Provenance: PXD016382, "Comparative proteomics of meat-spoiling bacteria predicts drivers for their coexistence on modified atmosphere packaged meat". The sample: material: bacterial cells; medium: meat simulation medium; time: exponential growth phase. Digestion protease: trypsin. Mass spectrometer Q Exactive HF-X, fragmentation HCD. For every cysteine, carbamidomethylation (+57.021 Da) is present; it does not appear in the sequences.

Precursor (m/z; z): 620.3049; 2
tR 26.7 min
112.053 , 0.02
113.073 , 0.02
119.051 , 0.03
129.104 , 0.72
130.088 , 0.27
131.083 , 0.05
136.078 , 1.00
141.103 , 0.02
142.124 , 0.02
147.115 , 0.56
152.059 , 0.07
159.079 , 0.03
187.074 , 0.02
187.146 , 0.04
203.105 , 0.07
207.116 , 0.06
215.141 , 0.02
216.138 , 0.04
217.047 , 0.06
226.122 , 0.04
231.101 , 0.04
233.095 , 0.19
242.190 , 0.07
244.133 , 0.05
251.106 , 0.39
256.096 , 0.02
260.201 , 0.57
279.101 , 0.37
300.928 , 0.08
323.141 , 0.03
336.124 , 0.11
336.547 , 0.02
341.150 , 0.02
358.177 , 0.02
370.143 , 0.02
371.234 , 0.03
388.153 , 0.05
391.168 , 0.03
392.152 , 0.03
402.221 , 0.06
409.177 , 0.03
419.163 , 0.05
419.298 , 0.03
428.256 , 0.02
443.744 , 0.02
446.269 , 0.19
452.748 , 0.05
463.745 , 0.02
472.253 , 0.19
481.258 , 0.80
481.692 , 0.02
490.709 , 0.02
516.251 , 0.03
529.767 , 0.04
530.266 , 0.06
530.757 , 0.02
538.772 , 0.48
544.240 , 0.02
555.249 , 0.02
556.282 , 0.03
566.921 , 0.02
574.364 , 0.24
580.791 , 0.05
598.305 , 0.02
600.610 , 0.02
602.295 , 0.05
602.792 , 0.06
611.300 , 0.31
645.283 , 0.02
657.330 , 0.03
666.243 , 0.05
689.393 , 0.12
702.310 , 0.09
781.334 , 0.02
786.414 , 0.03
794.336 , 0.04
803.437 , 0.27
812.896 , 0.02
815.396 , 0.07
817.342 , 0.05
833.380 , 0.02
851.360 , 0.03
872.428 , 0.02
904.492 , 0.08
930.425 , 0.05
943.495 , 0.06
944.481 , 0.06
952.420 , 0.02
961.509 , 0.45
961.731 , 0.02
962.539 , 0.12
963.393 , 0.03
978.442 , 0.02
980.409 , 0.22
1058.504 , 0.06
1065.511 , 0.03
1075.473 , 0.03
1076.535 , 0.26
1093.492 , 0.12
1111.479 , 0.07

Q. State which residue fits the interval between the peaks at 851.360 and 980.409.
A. The distance between the peaks is 129.049, which fits the residue mass of glutamate (E), 129.043.

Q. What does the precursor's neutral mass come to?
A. 1238.595 Da = 2 × (m/z − 1.00728).

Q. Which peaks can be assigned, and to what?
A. y1 +K = 147.115, y2 +L = 260.201, y4 +GE = 446.269, y5 +K = 574.364, y6 +D = 689.393, y7 +N = 803.437, y7++ = 402.221, y8 +T = 904.492, y8++ = 452.748, y9 +G = 961.509, y9++ = 481.258, y10 +D = 1076.535, y10++ = 538.772, b2 +YD = 279.101, b3 +G = 336.124, b6 +TND = 666.243, b7 +K = 794.336, b8 +G = 851.360, b9 +E = 980.409, b9++ = 490.709, b10 +L = 1093.492, y1-H2O = 129.104, y1-NH3 = 130.088, y2-H2O = 242.190, y3-H2O = 371.234, y4-H2O = 428.256, y7-NH3 = 786.414, y8-H2O++ = 443.744, y9-H2O = 943.495, y9-NH3 = 944.481, y9-H2O++ = 472.253, y10-H2O++ = 529.767, b4-H2O = 419.163, a2 = 251.106, a9 = 952.420, precursor-H2O++ = 611.300, internal GT-CO = 131.083, internal GT = 159.079, internal GE = 187.074, internal DK-CO = 216.138, internal DK = 244.133, internal NDK = 358.177, internal DGTN = 388.153, Y immonium = 136.078

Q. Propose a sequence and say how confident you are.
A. {"YDGTNDKGELK": "probable, 85%", "YDGTNDKGEIK": "unlikely, 15%"}
The sequence fits with Ile and with Leu.

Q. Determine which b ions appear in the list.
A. b2, b3, b6, b7, b8, b9 and b10.

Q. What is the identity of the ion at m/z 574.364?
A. At m/z 574.364: y5, corresponding to the last 5 residues (KGELK), charge 1+.

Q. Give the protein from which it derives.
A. FMN-binding protein (MX635_08755, A0AAW8RBX1, Carnobacterium divergens), residues 220 to 230; number of other genes with the same peptide: 2.